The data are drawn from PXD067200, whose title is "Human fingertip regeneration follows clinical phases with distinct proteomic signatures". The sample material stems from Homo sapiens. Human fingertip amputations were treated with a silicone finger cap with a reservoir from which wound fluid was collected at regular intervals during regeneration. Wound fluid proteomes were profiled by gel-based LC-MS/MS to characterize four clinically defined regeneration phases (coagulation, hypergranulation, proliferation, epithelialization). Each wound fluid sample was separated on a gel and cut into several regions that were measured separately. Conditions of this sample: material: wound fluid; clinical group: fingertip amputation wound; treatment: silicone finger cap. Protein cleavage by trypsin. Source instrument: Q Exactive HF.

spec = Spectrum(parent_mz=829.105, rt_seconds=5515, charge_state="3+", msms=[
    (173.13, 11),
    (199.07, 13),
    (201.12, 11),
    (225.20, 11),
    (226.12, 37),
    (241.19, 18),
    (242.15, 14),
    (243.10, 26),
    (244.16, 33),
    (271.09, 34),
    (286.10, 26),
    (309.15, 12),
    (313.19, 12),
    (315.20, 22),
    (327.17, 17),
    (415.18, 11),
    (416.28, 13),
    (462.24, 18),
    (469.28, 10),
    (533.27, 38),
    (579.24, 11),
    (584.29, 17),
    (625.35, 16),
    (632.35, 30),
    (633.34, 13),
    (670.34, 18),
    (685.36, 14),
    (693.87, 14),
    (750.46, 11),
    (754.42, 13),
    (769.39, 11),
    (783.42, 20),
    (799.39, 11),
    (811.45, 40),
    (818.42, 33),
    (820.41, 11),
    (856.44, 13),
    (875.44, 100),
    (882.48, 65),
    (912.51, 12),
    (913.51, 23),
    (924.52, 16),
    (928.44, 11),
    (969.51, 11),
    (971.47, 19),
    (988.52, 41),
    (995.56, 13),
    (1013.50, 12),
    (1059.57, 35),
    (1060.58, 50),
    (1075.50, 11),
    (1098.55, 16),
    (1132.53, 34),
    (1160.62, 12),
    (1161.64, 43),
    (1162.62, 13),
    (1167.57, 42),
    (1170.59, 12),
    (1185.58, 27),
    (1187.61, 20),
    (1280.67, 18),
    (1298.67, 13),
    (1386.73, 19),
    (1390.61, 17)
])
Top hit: LFNHLSAVSESIQALGWVAM(ox)APK - 0.99
Molecular formula: C113H177N29O32S
Calculated monoisotopic mass: 2484.2835 Da
Intensity explained: 54%
Bonds covered: 16 of 22
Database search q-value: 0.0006
Source protein: Adenylyl cyclase-associated protein 1 (CAP1, Q01518)
Residues: 127-149
Organism: Homo sapiens
Stretches of unproven order: L1-L5, S6-A7, P22-K23
Matched peaks: int(LS-CO) 173.13 | int(LS) 201.12 | int(IQ) 242.15 | y2 244.16 | int(IQA) 313.19 | y3 315.20 | y4 462.24 | y5-CH4SO 469.28 | y5 533.27 | b11-H2O++ 584.29 | b5 625.35 | y6 632.35 | y13-H2O++ 685.36 | b7 783.42 | y8-CH4SO 811.45 | y7 818.42 | y8 875.44 | b8 882.48 | b9 969.51 | y9 988.52 | y10-CH4SO 995.56 | y10 1059.57 | b10 1098.55 | b11-H2O 1167.57 | y11-NH3 1170.59 | b11 1185.58 | y11 1187.61 | b12-H2O 1280.67 | b12 1298.67